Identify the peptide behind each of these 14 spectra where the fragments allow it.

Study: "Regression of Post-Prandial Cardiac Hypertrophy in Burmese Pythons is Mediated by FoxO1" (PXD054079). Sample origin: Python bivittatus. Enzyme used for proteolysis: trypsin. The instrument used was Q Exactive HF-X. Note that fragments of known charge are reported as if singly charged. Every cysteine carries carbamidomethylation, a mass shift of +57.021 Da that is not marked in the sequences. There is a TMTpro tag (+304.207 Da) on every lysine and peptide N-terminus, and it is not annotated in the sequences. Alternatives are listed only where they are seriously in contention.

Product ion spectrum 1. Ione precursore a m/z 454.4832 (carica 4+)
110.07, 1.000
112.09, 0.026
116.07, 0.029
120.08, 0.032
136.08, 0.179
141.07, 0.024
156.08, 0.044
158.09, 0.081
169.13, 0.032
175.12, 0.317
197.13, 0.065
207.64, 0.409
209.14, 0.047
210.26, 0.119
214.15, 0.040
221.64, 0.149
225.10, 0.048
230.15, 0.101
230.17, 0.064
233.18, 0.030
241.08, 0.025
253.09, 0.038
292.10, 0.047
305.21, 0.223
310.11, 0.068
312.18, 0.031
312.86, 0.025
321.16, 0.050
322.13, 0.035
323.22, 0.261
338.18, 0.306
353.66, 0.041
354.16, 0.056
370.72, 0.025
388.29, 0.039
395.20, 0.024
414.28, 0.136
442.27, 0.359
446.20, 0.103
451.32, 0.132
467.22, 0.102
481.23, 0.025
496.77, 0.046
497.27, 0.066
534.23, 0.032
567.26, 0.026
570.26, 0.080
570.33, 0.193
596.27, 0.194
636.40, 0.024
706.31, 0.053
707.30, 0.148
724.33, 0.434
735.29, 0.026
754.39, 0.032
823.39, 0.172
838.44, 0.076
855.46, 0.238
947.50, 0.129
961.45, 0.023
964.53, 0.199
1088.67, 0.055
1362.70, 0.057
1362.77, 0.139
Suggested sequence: HQLGDHVQEEYR - 99%
Backbone bonds with an ion: 10 of 11
Annotation: 175.12 y1, 338.18 y2, 467.22 y3, 596.27 y4, 724.33 y5, 823.39 y6, 442.27 b1, 221.64 b1++, 570.33 b2, 370.72 b4++, 855.46 b5, 496.77 b6++, 158.09 y1-NH3, 321.16 y2-NH3, 706.31 y5-H2O, 707.30 y5-NH3, 353.66 y5-H2O++, 838.44 b5-NH3, 414.28 a1, 225.10 internal DH-CO, 253.09 internal DH, 310.11 internal GDH, 110.07 imm H, 112.09 imm R-NH3, 136.08 imm Y, 305.21 tag ion

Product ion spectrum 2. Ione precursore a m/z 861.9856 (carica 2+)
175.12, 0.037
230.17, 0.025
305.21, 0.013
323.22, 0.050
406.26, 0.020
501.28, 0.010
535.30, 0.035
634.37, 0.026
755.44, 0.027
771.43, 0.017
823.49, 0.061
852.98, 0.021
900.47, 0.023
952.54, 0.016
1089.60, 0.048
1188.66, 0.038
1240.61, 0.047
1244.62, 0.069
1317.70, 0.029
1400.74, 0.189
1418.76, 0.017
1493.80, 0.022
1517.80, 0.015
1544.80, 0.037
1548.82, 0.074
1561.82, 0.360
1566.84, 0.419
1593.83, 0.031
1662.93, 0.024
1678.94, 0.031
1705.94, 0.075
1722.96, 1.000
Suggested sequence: TEVEESKHR - 90%
Backbone bonds with an ion: 4 of 8
Annotation: 175.12 y1, 1089.60 y6, 1188.66 y7, 1317.70 y8, 406.26 b1, 535.30 b2, 634.37 b3, 852.98 precursor-H2O++, 1722.96 precursor, 305.21 tag ion

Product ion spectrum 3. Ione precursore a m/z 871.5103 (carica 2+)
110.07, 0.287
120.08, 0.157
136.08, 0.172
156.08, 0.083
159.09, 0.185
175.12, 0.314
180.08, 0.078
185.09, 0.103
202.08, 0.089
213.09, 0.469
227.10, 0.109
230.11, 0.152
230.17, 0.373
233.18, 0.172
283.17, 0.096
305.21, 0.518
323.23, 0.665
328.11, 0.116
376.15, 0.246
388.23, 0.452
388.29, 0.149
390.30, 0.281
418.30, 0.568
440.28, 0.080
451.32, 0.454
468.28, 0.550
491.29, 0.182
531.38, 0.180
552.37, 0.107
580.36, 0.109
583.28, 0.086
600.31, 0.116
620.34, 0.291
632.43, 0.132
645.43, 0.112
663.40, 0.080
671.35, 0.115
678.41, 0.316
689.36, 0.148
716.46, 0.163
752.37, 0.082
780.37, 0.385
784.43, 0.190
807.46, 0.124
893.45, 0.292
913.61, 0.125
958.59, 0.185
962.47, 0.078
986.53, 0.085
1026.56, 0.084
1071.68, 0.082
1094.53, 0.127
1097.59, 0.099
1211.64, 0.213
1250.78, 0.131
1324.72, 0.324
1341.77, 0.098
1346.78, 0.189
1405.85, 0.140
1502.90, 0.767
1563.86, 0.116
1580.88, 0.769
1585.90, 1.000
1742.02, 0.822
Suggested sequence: IINALEIAPDNVR - 99%
Backbone bonds with an ion: 9 of 12
Annotation: 175.12 y1, 388.23 y3, 600.31 y5, 671.35 y6, 784.43 y7, 1026.56 y9, 1097.59 y10, 1211.64 y11, 1324.72 y12, 418.30 b1, 531.38 b2, 645.43 b3, 716.46 b4, 958.59 b6, 1071.68 b7, 583.28 y5-NH3, 390.30 a1, 1742.02 precursor, 305.21 tag ion

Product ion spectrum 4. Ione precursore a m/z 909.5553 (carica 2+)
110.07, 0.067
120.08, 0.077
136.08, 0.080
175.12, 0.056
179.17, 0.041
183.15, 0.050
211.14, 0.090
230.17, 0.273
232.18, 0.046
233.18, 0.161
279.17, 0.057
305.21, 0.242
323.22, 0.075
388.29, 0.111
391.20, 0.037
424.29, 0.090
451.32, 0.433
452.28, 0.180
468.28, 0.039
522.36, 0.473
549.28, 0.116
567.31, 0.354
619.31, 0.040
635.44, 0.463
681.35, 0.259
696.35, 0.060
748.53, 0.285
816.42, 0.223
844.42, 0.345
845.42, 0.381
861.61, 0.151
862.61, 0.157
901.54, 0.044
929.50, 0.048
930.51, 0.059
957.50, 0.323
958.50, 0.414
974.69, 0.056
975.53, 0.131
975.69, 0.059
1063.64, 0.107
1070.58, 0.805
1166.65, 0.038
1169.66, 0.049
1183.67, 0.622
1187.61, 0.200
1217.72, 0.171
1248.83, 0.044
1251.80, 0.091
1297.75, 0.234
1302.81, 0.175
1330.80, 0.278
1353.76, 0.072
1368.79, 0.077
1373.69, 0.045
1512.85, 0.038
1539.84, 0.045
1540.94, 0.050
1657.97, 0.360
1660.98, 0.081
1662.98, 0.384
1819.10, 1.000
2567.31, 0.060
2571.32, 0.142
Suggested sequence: FDNYILIIAK - 99%
Backbone bonds with an ion: 9 of 9
Annotation: 451.32 y1, 522.36 y2, 635.44 y3, 748.53 y4, 861.61 y5, 974.69 y6, 1251.80 y8, 452.28 b1, 567.31 b2, 681.35 b3, 844.42 b4, 957.50 b5, 1070.58 b6, 1183.67 b7, 1166.65 b7-NH3, 424.29 a1, 816.42 a4, 929.50 a5, 391.20 internal NYI, 120.08 imm F, 136.08 imm Y, 305.21 tag ion, 862.61 y5 iso1, 975.69 y6 iso1

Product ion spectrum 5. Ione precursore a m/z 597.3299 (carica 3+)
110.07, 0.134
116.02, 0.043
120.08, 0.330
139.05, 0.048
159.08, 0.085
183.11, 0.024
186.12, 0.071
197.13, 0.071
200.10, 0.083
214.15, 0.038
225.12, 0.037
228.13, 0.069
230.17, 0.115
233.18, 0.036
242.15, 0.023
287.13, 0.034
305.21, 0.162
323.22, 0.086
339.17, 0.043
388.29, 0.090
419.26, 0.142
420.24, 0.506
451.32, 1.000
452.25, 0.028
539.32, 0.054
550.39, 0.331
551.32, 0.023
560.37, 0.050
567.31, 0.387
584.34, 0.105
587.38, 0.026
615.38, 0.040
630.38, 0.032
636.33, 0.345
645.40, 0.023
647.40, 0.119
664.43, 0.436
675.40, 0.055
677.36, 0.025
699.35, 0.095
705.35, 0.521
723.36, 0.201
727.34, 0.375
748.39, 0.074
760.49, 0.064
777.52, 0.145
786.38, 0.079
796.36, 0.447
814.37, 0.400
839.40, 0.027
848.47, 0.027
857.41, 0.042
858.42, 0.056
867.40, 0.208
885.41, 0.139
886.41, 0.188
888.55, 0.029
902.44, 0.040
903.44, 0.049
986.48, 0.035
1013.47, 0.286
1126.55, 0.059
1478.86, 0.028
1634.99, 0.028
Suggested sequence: DFCSAQLNVK - 99%
Backbone bonds with an ion: 9 of 9
Annotation: 451.32 y1, 550.39 y2, 664.43 y3, 777.52 y4, 420.24 b1, 567.31 b2, 727.34 b3, 814.37 b4, 885.41 b5, 1013.47 b6, 1126.55 b7, 647.40 y3-NH3, 760.49 y4-NH3, 888.55 y5-NH3, 677.36 y9-NH3++, 796.36 b4-H2O, 867.40 b5-H2O, 539.32 a2, 699.35 a3, 786.38 a4, 857.41 a5, 159.08 internal SA, 200.10 internal AQ, 214.15 internal QL-CO, 228.13 internal LN, 242.15 internal QL, 287.13 internal SAQ, 120.08 imm F, 305.21 tag ion

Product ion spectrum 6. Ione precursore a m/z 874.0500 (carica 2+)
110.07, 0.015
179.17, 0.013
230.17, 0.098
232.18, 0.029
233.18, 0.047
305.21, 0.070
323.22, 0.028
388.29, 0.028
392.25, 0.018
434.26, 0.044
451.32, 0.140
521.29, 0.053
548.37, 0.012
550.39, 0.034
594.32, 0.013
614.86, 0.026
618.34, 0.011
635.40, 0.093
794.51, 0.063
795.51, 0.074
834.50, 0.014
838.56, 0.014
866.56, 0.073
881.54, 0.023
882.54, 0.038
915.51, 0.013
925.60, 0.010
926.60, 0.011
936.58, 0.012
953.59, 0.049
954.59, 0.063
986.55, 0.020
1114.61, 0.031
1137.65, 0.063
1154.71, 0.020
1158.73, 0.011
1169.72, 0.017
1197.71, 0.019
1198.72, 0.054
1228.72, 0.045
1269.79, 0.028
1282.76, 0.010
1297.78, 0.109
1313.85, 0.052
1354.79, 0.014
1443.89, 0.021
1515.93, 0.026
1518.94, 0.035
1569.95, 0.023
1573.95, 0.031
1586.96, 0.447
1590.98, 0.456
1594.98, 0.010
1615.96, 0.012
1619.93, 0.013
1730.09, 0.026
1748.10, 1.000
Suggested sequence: EKSPFVK - 90%
Backbone bonds with an ion: 5 of 6
Annotation: 451.32 y1, 550.39 y2, 794.51 y4, 881.54 y5, 1313.85 y6, 434.26 b1, 866.56 b2, 953.59 b3, 1197.71 b5, 838.56 a2, 925.60 a3, 1169.72 a5, 305.21 tag ion, 926.60 a3 iso1

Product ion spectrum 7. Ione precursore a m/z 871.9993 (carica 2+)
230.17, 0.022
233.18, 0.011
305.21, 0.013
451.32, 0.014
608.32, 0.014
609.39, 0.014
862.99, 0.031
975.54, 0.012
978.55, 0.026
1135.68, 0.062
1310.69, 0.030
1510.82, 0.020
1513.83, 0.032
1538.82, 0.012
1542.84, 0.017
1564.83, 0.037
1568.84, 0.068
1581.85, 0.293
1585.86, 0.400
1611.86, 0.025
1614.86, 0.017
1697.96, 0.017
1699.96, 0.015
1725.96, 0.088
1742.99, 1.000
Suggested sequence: TSDREIQGTK - 90%
Backbone bonds with an ion: 3 of 9
Annotation: 451.32 y1, 609.39 y3, 1135.68 y7, 608.32 b3, 862.99 precursor-H2O++, 1742.99 precursor, 305.21 tag ion

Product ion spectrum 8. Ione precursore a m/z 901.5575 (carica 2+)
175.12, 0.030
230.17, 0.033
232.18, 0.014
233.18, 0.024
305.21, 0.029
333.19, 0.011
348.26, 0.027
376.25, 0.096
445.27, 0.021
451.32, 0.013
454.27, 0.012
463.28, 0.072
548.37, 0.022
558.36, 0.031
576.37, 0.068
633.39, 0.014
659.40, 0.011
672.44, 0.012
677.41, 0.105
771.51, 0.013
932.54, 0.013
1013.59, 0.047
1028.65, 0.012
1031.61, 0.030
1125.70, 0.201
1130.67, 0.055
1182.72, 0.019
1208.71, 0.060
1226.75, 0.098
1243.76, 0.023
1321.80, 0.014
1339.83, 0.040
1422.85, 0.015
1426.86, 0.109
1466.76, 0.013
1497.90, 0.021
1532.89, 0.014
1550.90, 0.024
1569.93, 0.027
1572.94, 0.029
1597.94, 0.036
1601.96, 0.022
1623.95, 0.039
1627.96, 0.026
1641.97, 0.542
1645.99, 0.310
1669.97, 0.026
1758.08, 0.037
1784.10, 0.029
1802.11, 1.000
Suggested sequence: ASITPGTVVILLTGR - 99%
Backbone bonds with an ion: 11 of 14
Annotation: 175.12 y1, 333.19 y3, 672.44 y6, 771.51 y7, 1028.65 y10, 1125.70 y11, 1226.75 y12, 1339.83 y13, 1426.86 y14, 376.25 b1, 463.28 b2, 576.37 b3, 677.41 b4, 932.54 b7, 1031.61 b8, 1130.67 b9, 1243.76 b10, 445.27 b2-H2O, 558.36 b3-H2O, 659.40 b4-H2O, 1013.59 b8-H2O, 348.26 a1, 548.37 a3, 1802.11 precursor, 454.27 internal PGTVV, 305.21 tag ion

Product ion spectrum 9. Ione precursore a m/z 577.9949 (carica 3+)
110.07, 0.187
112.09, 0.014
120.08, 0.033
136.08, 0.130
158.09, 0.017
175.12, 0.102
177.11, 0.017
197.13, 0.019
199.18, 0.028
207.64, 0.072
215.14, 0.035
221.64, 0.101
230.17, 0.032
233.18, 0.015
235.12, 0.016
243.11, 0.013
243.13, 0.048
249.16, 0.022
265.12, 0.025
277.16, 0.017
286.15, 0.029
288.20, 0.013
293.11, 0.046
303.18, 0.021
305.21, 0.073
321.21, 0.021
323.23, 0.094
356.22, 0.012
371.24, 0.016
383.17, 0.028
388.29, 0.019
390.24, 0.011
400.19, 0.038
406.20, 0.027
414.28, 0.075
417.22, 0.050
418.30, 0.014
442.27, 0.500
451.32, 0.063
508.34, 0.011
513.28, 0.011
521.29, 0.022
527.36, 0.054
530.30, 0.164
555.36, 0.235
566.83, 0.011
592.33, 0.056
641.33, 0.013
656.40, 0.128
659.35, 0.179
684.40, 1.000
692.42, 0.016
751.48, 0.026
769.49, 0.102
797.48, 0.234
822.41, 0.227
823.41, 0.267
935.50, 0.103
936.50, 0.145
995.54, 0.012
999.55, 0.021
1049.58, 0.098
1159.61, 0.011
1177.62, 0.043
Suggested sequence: HLEIIYEINQR - 99%
Backbone bonds with an ion: 10 of 10
Annotation: 175.12 y1, 303.18 y2, 417.22 y3, 530.30 y4, 659.35 y5, 822.41 y6, 935.50 y7, 1177.62 y9, 442.27 b1, 221.64 b1++, 555.36 b2, 684.40 b3, 797.48 b4, 158.09 y1-NH3, 286.15 y2-NH3, 400.19 y3-NH3, 513.28 y4-NH3, 641.33 y5-H2O, 1159.61 y9-H2O, 390.24 b4-H2O++, 414.28 a1, 527.36 a2, 656.40 a3, 769.49 a4, 215.14 internal LE-CO, 243.11 internal NQ, 243.13 internal LE, 249.16 internal IY-CO, 265.12 internal YE-CO, 277.16 internal IY, 293.11 internal YE, 356.22 internal LEI, 406.20 internal IYE, 110.07 imm H, 112.09 imm R-NH3, 136.08 imm Y, 305.21 tag ion

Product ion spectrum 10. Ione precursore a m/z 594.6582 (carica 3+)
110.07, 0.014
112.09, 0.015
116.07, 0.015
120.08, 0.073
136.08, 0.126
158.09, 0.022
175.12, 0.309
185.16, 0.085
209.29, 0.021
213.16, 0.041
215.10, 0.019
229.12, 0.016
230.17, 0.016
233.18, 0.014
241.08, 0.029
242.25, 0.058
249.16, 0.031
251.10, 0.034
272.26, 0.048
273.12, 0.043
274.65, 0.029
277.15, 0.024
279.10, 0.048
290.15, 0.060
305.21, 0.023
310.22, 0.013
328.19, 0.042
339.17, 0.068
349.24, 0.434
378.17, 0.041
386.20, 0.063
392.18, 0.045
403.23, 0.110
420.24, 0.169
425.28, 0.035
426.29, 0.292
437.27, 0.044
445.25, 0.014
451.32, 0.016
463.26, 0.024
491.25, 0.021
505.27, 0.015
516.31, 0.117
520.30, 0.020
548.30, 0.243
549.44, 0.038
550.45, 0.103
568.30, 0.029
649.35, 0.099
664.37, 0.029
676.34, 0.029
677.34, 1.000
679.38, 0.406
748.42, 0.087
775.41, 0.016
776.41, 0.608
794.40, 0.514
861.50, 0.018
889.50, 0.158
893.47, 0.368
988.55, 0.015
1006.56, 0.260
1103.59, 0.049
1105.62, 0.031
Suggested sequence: DQEVLVDYILDR - 99%
Backbone bonds with an ion: 11 of 11
Annotation: 175.12 y1, 290.15 y2, 403.23 y3, 516.31 y4, 679.38 y5, 794.40 y6, 893.47 y7, 1006.56 y8, 1105.62 y9, 420.24 b1, 548.30 b2, 677.34 b3, 776.41 b4, 889.50 b5, 1103.59 b7, 158.09 y1-NH3, 273.12 y2-NH3, 386.20 y3-NH3, 520.30 a2, 649.35 a3, 748.42 a4, 861.50 a5, 185.16 internal VL-CO, 213.16 internal VL, 215.10 internal VD, 229.12 internal EV, 249.16 internal YI-CO, 251.10 internal DY-CO, 277.15 internal YI, 279.10 internal DY, 328.19 internal LVD, 378.17 internal VDY, 392.18 internal DYI, 491.25 internal LVDY, 505.27 internal DYIL, 112.09 imm R-NH3, 136.08 imm Y, 305.21 tag ion

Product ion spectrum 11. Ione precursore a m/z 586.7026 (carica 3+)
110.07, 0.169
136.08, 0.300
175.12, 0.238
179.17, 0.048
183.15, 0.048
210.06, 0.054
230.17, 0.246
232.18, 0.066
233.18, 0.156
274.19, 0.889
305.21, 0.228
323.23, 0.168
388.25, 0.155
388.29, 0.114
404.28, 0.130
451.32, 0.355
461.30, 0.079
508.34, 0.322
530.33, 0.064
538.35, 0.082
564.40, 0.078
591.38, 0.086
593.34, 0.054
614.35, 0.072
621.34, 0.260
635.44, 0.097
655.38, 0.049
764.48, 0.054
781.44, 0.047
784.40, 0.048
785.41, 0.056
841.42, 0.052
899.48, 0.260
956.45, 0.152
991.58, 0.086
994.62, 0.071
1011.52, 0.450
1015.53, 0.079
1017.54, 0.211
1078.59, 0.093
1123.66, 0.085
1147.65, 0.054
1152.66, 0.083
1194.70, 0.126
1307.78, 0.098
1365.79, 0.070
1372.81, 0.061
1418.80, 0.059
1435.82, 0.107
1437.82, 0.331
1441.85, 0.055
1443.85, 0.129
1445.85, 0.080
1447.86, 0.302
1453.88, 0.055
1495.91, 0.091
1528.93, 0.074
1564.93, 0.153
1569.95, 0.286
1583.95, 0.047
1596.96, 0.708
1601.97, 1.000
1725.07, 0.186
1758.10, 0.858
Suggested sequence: KEQEAIK - 35%; alternatively GKAEEALK - 15%; alternatively KQEEAIK - 5%; alternatively anything else - 45%
Different peptides fit this precursor.
Annotation (best match): 451.32 y1, 564.40 y2, 635.44 y3, 764.48 y4, 994.62 b3, 1123.66 b4, 1194.70 b5, 1307.78 b6, 1758.10 precursor, 305.21 tag ion

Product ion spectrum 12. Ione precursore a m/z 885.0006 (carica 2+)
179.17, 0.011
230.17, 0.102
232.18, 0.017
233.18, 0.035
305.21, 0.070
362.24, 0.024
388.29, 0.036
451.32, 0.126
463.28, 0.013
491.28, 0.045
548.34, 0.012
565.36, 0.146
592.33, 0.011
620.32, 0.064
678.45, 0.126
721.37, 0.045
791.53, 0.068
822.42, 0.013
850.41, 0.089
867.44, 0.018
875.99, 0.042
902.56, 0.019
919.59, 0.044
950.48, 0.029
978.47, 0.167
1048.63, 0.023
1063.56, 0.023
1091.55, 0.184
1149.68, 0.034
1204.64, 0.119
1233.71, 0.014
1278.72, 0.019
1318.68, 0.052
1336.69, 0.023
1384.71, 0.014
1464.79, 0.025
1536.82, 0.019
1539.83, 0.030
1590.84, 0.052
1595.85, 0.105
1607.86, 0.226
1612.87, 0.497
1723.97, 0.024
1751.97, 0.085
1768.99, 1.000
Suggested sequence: GEETEQLLNK - 99%
Backbone bonds with an ion: 9 of 9
Annotation: 451.32 y1, 565.36 y2, 678.45 y3, 791.53 y4, 919.59 y5, 1048.63 y6, 1149.68 y7, 1278.72 y8, 362.24 b1, 491.28 b2, 620.32 b3, 721.37 b4, 850.41 b5, 978.47 b6, 1091.55 b7, 1204.64 b8, 1318.68 b9, 548.34 y2-NH3, 902.56 y5-NH3, 463.28 a2, 592.33 a3, 822.42 a5, 950.48 a6, 1063.56 a7, 875.99 precursor-H2O++, 1768.99 precursor, 305.21 tag ion

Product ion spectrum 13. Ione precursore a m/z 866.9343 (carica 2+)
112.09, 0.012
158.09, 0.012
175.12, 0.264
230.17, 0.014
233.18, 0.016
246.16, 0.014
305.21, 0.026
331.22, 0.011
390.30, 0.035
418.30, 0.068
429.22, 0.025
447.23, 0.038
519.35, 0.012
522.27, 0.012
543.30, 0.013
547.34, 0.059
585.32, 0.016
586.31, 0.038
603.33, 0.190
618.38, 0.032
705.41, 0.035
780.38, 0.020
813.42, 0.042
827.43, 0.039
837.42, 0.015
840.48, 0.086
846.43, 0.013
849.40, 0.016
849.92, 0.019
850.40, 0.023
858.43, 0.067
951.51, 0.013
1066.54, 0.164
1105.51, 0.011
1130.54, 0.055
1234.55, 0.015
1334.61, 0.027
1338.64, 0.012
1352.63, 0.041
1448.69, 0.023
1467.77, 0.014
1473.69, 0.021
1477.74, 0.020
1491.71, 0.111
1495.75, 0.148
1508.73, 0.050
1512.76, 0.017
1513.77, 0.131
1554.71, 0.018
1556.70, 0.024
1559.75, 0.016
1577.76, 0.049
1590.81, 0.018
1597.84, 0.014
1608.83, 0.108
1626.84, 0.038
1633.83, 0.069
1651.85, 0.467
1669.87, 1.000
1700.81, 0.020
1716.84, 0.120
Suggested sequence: IEASYM(+15.99)DGTNRR - 99%
Backbone bonds with an ion: 7 of 11
Annotation: 175.12 y1, 331.22 y2, 603.33 y5, 418.30 b1, 547.34 b2, 618.38 b3, 705.41 b4, 1130.54 b7, 158.09 y1-NH3, 585.32 y5-H2O, 586.31 y5-NH3, 951.51 b6-CH4SO, 1066.54 b7-CH4SO, 390.30 a1, 519.35 a2, 429.22 internal GTNR, 112.09 imm R-NH3, 305.21 tag ion

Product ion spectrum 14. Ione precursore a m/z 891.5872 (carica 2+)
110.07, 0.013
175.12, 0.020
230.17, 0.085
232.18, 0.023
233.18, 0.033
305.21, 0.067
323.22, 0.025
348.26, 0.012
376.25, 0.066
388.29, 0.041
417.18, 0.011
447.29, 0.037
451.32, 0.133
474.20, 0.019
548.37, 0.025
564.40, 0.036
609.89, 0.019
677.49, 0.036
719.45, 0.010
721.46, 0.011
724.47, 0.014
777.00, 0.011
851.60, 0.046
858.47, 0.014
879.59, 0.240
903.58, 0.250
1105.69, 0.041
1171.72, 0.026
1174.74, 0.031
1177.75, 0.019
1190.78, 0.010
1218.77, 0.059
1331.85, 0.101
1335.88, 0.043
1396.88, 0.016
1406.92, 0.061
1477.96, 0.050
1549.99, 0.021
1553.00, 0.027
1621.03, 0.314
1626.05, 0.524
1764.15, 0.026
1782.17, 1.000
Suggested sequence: AAKPELIK - 99%
Backbone bonds with an ion: 6 of 7
Annotation: 451.32 y1, 564.40 y2, 677.49 y3, 903.58 y5, 1335.88 y6, 1406.92 y7, 376.25 b1, 447.29 b2, 879.59 b3, 1105.69 b5, 1218.77 b6, 609.89 b6++, 1331.85 b7, 348.26 a1, 851.60 a3, 1190.78 a6, 1782.17 precursor, 305.21 tag ion